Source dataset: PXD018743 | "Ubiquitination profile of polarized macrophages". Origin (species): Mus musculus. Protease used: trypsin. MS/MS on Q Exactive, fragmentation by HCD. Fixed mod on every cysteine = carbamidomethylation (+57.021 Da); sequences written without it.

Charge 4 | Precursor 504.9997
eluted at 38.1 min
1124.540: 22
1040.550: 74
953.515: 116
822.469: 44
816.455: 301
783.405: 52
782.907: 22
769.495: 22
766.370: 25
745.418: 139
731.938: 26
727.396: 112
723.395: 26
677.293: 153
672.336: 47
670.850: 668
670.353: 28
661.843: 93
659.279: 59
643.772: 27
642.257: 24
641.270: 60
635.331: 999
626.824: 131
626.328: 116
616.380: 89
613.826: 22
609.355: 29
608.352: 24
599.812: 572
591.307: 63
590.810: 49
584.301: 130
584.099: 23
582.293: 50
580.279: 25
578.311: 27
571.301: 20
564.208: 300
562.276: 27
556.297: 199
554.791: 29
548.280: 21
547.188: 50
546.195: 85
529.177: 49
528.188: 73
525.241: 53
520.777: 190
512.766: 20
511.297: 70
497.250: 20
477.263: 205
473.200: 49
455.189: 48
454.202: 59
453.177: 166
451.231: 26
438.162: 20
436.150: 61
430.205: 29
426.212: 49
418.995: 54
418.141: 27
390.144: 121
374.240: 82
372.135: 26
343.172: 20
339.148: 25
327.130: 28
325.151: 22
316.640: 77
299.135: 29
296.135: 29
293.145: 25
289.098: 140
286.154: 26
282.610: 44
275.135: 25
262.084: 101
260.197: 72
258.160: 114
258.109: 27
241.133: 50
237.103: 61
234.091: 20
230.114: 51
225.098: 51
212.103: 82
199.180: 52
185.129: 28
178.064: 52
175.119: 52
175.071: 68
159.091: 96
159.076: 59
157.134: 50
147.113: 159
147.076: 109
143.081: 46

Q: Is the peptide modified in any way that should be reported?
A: Yes, the peptide bears a diglycine remnant of ubiquitin on K15.

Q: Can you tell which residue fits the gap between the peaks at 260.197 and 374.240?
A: The observed gap, 114.043, agrees with the residue mass of asparagine (N), 114.043.

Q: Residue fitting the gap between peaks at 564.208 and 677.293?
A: That is a gap of 113.085, so it matches leucine or isoleucine (L/I) (residue mass 113.084).

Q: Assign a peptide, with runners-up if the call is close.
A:
1) SSTCQLAASASHAEK[GG]NLK, secure

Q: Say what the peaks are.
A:
| m/z | ion |
|---|---|
| 635.331 | y11^2 |
| 670.850 | y12^2 |
| 599.812 | y10^2 |
| 816.455 | y6 |
| 564.208 | b5 |
| 477.263 | y7^2 |
| 556.297 | y9^2 |
| 520.777 | y8^2 |
| 147.113 | y1 |
| 677.293 | b6 |
| 289.098 | internal CQ |
| 745.418 | y5 |
| 626.824 | y11-NH3^2 |
| 390.144 | internal TCQ |
| 626.328 | y11-H2O^2 |
| 953.515 | y7 |
| 727.396 | y13^2 |
| 147.076 | a2 |
| 262.084 | internal TC |
| 661.843 | y12-H2O^2 |
| 616.380 | y4 |
| 546.195 | b5-H2O |
| 212.103 | internal AAS-H2O |
| 374.240 | y3 |
| 1040.550 | y8 |
| 260.197 | y2 |
| 175.071 | b2 |
| 591.307 | y10-H2O^2 iso1 |
| 436.150 | b4 |
| 159.076 | internal AS |
| 659.279 | b6-H2O |
| 230.114 | internal AAS |
| 225.098 | internal SH |
| 547.188 | b5-NH3 |
| 157.134 | internal LA-CO |
| 590.810 | y10-H2O^2 |
| 143.081 | internal AA |
| 296.135 | internal ASH |
| 185.129 | internal LA |
| 418.141 | b4-H2O |
| 258.109 | b3-H2O |
| 372.135 | internal TCQ-H2O |
| 782.907 | y14-NH3^2 |
| 234.091 | internal TC-CO |

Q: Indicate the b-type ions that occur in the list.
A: b2, b4, b5 and b6.

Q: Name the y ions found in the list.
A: y1, y2, y3, y4, y5, y6, y7, y8, y9, y10, y11, y12 and y13.

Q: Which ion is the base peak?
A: Ion: y11^2. m/z: 635.331. Corresponds to the last 11 residues (ASASHAEKNLK), charge 2+.

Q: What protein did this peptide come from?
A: E3 SUMO-protein ligase ZNF451 (Znf451, Q8C0P7), residues 826 to 843 (shared; other genes: 1).